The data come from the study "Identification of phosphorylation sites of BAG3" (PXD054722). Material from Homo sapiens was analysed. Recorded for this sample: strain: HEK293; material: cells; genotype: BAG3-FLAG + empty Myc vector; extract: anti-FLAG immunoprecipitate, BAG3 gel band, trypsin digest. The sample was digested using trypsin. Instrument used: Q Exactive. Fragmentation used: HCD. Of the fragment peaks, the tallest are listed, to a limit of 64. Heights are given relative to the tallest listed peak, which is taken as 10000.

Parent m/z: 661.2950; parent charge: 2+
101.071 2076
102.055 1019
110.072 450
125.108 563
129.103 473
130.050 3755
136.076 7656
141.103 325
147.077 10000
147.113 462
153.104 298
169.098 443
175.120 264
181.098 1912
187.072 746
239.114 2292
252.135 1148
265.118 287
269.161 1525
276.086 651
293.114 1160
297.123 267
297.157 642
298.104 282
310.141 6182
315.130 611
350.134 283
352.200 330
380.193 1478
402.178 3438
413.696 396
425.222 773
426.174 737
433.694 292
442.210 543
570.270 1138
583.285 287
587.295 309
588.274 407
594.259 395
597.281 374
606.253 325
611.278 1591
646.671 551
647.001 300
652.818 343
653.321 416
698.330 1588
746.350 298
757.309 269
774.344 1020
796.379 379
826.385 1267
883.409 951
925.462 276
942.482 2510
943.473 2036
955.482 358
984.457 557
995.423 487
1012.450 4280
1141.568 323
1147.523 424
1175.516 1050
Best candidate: THYPAQQGEYQ
Conf.: high
Molecular formula: C58H80N16O20
Precursor mass error: +1.5 ppm
Explained intensity: 72%
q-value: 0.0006
Protein match: BAG family molecular chaperone regulator 3 (BAG3, O95817)
Position in protein: 231-241
Taxon: Homo sapiens
Observed mass: 1320.575 Da
Matched peaks: 147.077 -> y1 | 136.076 -> imm Y | 310.141 -> y2 | 1012.450 -> b9 | 130.050 -> y1-NH3 | 402.178 -> b3 | 239.114 -> b2 | 101.071 -> imm Q | 611.278 -> internal-PAQQGE | 698.330 -> b6 | 826.385 -> b7 | 293.114 -> y2-NH3 | 570.270 -> b5 | 1175.516 -> b10 | 102.055 -> imm E | 883.409 -> b8 | 187.072 -> internal-GE | 297.157 -> internal-PAQ | 315.130 -> internal-QGE | 984.457 -> a9 | 442.210 -> b8++ | 995.423 -> b9-NH3 | 110.072 -> imm H | 169.098 -> internal-PA | 1147.523 -> a10 | 413.696 -> b7++ | 606.253 -> y5-H2O | 141.103 -> internal-PA-CO | 433.694 -> b8-NH3++ | 350.134 -> internal-GEY | 297.123 -> internal-QGE-H2O